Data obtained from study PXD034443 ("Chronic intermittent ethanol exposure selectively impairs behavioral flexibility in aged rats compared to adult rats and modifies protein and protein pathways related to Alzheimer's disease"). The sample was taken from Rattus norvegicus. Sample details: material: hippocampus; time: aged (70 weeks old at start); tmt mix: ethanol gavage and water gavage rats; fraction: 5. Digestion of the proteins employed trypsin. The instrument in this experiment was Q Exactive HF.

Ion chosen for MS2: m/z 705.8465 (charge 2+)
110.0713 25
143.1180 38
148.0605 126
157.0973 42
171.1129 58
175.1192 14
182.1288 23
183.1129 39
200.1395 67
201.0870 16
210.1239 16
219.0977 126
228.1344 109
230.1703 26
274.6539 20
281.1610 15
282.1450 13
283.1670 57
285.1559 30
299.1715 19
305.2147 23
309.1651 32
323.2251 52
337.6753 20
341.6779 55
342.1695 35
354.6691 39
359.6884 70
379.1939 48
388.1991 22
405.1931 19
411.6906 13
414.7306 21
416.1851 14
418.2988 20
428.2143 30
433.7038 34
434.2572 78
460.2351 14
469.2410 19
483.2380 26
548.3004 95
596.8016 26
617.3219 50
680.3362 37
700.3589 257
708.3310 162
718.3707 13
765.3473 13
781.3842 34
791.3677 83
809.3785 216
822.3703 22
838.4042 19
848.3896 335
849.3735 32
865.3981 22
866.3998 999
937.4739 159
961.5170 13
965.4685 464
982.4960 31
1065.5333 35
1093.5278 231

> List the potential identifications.
* [TMTpro]-ENC[Carbamidomethyl]TGVQVAE	confident, 99%

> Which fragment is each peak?
143.12 (int VA-CO), 148.06 (y1), 157.10 (int GV), 171.11 (int VA), 200.14 (int VQ-CO), 201.09 (y2-H2O), 219.10 (y2), 228.13 (int VQ), 285.16 (int GVQ), 299.17 (int QVA), 305.21 (tag ion), 428.21 (y4-H2O), 434.26 (b1), 548.30 (b2), 680.34 (a3), 708.33 (b3), 781.38 (a4), 791.37 (b4-H2O), 809.38 (b4), 838.40 (a5), 848.39 (b5-H2O), 849.37 (b5-NH3), 866.40 (b5), 937.47 (a6), 965.47 (b6), 1065.53 (a7), 1093.53 (b7)